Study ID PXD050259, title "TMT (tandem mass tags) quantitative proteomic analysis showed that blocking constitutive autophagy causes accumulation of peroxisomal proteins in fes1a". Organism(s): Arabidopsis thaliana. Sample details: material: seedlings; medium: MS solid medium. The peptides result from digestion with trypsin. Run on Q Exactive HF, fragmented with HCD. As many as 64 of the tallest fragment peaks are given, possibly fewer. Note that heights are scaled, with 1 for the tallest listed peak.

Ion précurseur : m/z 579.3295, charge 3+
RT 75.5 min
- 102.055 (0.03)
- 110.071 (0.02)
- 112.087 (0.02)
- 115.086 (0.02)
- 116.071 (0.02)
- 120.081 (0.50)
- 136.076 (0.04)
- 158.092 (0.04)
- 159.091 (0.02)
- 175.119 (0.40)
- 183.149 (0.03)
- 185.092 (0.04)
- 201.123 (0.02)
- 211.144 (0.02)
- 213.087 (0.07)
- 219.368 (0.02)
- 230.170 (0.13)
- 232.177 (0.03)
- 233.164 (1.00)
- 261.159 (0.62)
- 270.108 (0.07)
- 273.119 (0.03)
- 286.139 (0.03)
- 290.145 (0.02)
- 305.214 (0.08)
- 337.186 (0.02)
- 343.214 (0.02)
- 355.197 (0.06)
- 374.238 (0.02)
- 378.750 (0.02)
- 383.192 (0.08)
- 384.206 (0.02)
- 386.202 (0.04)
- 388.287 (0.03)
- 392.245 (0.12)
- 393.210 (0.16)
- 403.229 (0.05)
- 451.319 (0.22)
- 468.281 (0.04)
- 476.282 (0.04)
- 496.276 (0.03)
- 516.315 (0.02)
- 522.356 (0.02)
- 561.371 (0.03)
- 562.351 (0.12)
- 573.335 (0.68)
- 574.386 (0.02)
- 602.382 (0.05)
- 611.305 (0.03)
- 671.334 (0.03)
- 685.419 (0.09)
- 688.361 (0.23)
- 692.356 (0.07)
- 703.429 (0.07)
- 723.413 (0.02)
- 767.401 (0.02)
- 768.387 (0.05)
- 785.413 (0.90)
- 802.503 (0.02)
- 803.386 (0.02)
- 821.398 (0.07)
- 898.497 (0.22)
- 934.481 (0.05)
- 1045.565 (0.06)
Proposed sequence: (tmtpro)-SPLTVLESESTIR (confidence 99%)
Mods: a TMTpro tag on the N-terminus | Elemental formula: C69[13C]7H131N17[15N]2O26 | Precursor error: -1.2 ppm | Explained intensity: 17% | Precursor neutral mass: 1734.967 Da
Identified fragments: 102.055 [immonium E], 112.087 [immonium R-17], 158.092 [y1-17], 175.119 [y1], 305.214 [cleaved tag], 392.245 [b1], 476.282 [y4], 574.386 [a3], 602.382 [b3], 685.419 [b4-18], 692.356 [y6], 703.429 [b4], 802.503 [b5], 803.386 [y7-18], 821.398 [y7], 934.481 [y8]